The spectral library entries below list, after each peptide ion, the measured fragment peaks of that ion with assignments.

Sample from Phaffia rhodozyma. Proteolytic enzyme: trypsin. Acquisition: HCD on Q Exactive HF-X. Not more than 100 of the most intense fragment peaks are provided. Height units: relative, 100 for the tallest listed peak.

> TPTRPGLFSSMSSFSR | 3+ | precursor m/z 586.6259
m=110.071 h=64
m=120.081 h=98 [immonium F]
m=129.102 h=44
m=130.086 h=13
m=136.076 h=17
m=141.102 h=10
m=145.061 h=11
m=147.113 h=23
m=155.081 h=11
m=158.092 h=26 [y1-NH3]
m=159.092 h=7
m=159.113 h=40
m=169.097 h=14
m=171.113 h=15 [a2]
m=173.128 h=22
m=175.071 h=7
m=175.119 h=23 [y1]
m=178.134 h=8
m=184.073 h=21
m=186.087 h=23
m=187.107 h=32
m=187.144 h=22
m=191.085 h=10
m=199.108 h=13 [b2]
m=201.123 h=11
m=215.139 h=21
m=223.155 h=47
m=235.107 h=7
m=237.123 h=10
m=251.150 h=54
m=257.037 h=7
m=268.166 h=9 [internal PGL]
m=270.108 h=29
m=283.140 h=13 [y5-H2O 2+]
m=294.181 h=17
m=299.171 h=13
m=366.705 h=7
m=385.221 h=9
m=395.229 h=14
m=400.227 h=10
m=401.536 h=8
m=409.219 h=12 [y3]
m=416.224 h=21
m=419.731 h=9
m=421.748 h=11
m=428.738 h=7
m=435.745 h=12 [b8 2+]
m=456.257 h=12 [b4]
m=463.248 h=7
m=470.258 h=9 [b9-H2O 2+]
m=477.435 h=7
m=489.708 h=14
m=493.742 h=8
m=496.251 h=35 [y4]
m=500.273 h=9
m=513.772 h=8 [b10-H2O 2+]
m=529.261 h=8
m=544.284 h=12
m=546.249 h=14
m=568.326 h=7
m=577.284 h=18
m=577.779 h=10
m=583.283 h=100 [y5]
m=630.287 h=8
m=649.326 h=8
m=657.369 h=12
m=681.342 h=12
m=682.010 h=14
m=695.420 h=12 [a7]
m=697.274 h=7
m=705.356 h=9
m=714.325 h=42 [y6]
m=723.413 h=35 [b7]
m=732.403 h=33
m=772.346 h=10
m=780.384 h=26 [y14 2+]
m=794.426 h=7
m=801.355 h=35 [y7]
m=806.912 h=7
m=817.442 h=7
m=828.911 h=27 [y15 2+]
m=842.487 h=7 [a8]
m=844.346 h=9
m=860.397 h=10
m=870.483 h=12 [b8]
m=873.390 h=23
m=888.387 h=42 [y8]
m=901.984 h=7
m=921.433 h=35
m=957.517 h=8 [b9]
m=961.542 h=7
m=973.536 h=17
m=986.481 h=15
m=1034.520 h=19
m=1044.546 h=9 [b10]
m=1181.139 h=7
m=1181.714 h=9
m=1602.610 h=7
m=1603.490 h=10
m=1604.375 h=7
Posterior probability: 0.99

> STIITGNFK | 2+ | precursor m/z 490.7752
m=110.072 h=35
m=115.087 h=8
m=116.071 h=29
m=120.081 h=39 [immonium F]
m=129.066 h=13
m=129.102 h=78 [y1-H2O]
m=130.065 h=8
m=130.086 h=24 [y1-NH3]
m=133.086 h=24
m=136.076 h=49
m=141.102 h=16
m=143.081 h=19
m=147.113 h=28 [y1]
m=159.092 h=17
m=160.436 h=6
m=161.092 h=31 [a2]
m=167.055 h=14
m=169.133 h=8
m=170.060 h=8
m=171.076 h=19 [b2-H2O]
m=173.129 h=24
m=175.119 h=53
m=183.149 h=29
m=185.165 h=17
m=187.144 h=39
m=189.087 h=38 [b2]
m=196.145 h=7
m=197.128 h=14
m=199.180 h=30
m=200.440 h=8
m=201.123 h=16
m=207.112 h=18
m=209.103 h=6
m=211.144 h=22
m=214.155 h=12
m=215.139 h=19
m=216.997 h=16
m=218.149 h=11
m=221.128 h=7
m=227.102 h=20
m=227.175 h=6
m=229.118 h=10
m=237.123 h=7
m=251.150 h=11
m=256.165 h=10
m=257.453 h=6
m=262.151 h=7
m=266.958 h=13
m=273.119 h=8 [internal TGN]
m=274.187 h=10
m=284.160 h=54 [b3-H2O]
m=294.181 h=20 [y2]
m=295.580 h=7
m=298.139 h=8
m=302.171 h=9 [b3]
m=338.181 h=19
m=342.157 h=6
m=342.848 h=9
m=359.029 h=7
m=386.203 h=6 [internal ITGN]
m=391.232 h=20
m=401.659 h=6
m=402.112 h=6
m=402.982 h=7
m=418.994 h=13
m=419.997 h=28
m=420.188 h=9 [internal TGNF]
m=420.993 h=88
m=431.254 h=58
m=451.230 h=12
m=465.246 h=25 [y4]
m=468.213 h=9
m=468.272 h=14
m=474.303 h=43
m=477.428 h=6
m=477.604 h=6
m=478.593 h=6
m=481.761 h=7
m=482.263 h=7 [precursor-NH3 2+]
m=528.780 h=8
m=549.264 h=8 [y5-NH3]
m=564.313 h=12
m=566.293 h=100 [y5]
m=573.371 h=23
m=577.574 h=8
m=606.813 h=11
m=629.818 h=20
m=632.336 h=10
m=644.398 h=6
m=651.343 h=17
m=679.378 h=83 [y6]
m=713.254 h=6
m=714.075 h=9
m=714.634 h=6
m=714.815 h=6
m=766.405 h=13
m=781.457 h=9
m=792.461 h=32 [y7]
m=881.437 h=6
m=902.587 h=7
Posterior probability: 0.99